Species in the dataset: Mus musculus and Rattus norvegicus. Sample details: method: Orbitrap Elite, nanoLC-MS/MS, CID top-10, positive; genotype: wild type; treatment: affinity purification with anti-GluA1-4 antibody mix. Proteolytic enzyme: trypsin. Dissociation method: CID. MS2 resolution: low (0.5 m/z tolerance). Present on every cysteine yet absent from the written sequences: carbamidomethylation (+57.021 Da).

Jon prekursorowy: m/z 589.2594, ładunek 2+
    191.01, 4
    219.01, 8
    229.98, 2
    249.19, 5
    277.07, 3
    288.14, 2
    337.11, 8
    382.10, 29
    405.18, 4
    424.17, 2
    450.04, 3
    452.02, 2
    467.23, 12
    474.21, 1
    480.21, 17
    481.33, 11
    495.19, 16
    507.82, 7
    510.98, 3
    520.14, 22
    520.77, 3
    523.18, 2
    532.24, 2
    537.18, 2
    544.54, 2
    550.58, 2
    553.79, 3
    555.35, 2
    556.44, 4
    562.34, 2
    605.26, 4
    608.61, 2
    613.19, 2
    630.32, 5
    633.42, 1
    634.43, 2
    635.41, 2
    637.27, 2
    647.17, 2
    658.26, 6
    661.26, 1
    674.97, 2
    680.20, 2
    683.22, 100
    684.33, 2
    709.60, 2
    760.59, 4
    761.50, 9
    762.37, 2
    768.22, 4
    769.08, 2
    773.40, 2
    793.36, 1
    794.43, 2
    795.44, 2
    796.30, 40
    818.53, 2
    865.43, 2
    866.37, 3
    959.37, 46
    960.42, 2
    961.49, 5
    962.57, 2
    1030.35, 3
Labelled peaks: 405.18 [y3 +S(+27.99)DR], 520.14 [y4 +D], 683.22 [y5 +Y], 796.30 [y6 +L], 959.37 [y7 +Y], 480.21 [y7++], 1030.35 [y8 +A], 219.01 [b2 +FA], 382.10 [b3 +Y], 495.19 [b4 +L], 658.26 [b5 +Y], 773.40 [b6 +D], 191.01 [a2], 467.23 [a4], 630.32 [a5], 684.33 [y5 iso1], 960.42 [y7 iso1]
Suggested sequence: FAYLYDS(+27.99)DR (high, 85%)
Error: -3.8 ppm; Explained intensity: 71%; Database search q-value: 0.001